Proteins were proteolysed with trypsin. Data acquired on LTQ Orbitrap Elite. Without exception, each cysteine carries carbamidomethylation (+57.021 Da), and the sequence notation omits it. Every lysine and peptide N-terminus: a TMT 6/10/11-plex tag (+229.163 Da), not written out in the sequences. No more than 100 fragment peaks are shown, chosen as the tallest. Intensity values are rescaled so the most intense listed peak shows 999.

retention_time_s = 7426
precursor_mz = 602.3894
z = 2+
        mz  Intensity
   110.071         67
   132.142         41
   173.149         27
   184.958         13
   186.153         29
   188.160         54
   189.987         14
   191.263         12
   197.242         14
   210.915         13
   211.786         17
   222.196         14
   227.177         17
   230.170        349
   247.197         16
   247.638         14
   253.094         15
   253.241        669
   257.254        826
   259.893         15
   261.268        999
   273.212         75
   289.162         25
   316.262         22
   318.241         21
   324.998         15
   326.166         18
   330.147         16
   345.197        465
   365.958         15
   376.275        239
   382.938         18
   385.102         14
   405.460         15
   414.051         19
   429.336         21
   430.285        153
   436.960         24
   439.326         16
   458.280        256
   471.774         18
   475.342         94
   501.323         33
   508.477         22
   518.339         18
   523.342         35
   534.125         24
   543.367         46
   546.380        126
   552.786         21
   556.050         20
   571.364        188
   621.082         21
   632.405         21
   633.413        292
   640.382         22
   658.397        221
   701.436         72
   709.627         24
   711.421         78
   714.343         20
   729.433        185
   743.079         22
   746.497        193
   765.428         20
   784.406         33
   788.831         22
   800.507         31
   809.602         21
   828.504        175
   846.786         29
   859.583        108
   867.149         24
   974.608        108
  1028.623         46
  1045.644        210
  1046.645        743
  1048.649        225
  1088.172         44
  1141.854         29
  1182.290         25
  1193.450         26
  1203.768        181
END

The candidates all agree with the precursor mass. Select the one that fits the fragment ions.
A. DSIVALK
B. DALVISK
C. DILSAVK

Answer: C, DILSAVK. How many b and y ions does each candidate match? 4 for A, 4 for B and 12 for C.

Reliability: high
Fragment annotation: 376.28: y1 +K | 475.34: y2 +V | 546.38: y3 +A | 633.41: y4 +S | 746.50: y5 +L | 859.58: y6 +I | 345.20: b1 +D | 458.28: b2 +I | 571.36: b3 +L | 658.40: b4 +S | 729.43: b5 +A | 828.50: b6 +V | 640.38: b4-H2O | 711.42: b5-H2O | 430.29: a2 | 543.37: a3 | 701.44: a5 | 800.51: a6 | 1203.77: precursor | 230.17: cleaved tag